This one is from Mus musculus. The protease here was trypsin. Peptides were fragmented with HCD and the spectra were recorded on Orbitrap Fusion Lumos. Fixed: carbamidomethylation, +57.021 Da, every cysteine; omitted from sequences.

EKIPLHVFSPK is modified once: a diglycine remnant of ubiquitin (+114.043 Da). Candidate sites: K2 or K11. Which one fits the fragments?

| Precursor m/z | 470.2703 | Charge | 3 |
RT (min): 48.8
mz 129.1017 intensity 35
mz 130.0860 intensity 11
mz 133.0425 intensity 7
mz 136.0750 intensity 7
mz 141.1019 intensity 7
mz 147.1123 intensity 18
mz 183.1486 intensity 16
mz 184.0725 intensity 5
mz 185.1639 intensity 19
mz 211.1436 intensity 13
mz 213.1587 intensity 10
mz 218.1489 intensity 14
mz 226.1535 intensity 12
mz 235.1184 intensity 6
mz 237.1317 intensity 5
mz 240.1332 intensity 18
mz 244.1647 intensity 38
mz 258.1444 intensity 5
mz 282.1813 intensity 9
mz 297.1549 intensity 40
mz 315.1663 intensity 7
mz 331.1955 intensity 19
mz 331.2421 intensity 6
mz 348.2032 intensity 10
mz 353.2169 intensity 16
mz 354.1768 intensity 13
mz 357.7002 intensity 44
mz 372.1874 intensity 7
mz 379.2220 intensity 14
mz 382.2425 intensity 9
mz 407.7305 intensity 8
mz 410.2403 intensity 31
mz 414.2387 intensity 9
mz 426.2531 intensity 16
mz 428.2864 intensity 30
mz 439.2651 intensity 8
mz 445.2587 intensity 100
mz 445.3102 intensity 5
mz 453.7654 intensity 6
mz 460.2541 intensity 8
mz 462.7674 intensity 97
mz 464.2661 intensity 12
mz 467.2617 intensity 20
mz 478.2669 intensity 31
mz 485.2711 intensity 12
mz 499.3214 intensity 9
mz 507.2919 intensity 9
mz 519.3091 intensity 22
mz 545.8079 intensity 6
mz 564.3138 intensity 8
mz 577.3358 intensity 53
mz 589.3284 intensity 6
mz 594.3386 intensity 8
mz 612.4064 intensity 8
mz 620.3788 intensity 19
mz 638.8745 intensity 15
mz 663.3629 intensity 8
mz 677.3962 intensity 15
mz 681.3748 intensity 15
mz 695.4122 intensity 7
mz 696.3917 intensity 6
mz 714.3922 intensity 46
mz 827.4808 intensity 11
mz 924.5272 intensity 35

The modification sits at K2, so the peptide is EK(gg)IPLHVFSPK. Ion evidence (y8++ at 462.7674, y5+ at 577.3358 and y6+ at 714.3922) fits K2, not K11.

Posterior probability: 0.99
Peak labels:
| m/z | ion |
|---|---|
| 462.77 | y8++ |
| 577.34 | y5+ |
| 714.39 | y6+ |
| 357.70 | y6++ |
| 244.16 | y2+ |
| 924.53 | y8+ |
| 129.10 | y1-H2O+ |
| 478.27 | y4+ |
| 519.31 | y9++ |
| 467.26 | b3-H2O+ |
| 331.20 | y3+ |
| 147.11 | y1+ |
| 183.15 | int IP-CO |
| 677.40 | b5-H2O+ |
| 681.37 | int PLHVFS |
| 211.14 | int IP |
| 354.18 | b2-H2O+ |
| 485.27 | b3+ |
| 464.27 | precursor-H2O+++ |
| 226.15 | y2-H2O+ |
| 827.48 | y7+ |
| 130.09 | y1-NH3+ |
| 348.20 | b5++ |
| 414.24 | y7++ |
| 407.73 | b6-H2O++ |
| 594.34 | int PLHVF |
| 460.25 | y4-H2O+ |
| 564.31 | b4-H2O+ |
| 372.19 | b2+ |
| 695.41 | b5+ |
| 453.77 | y8-H2O++ |
| 237.13 | int HV |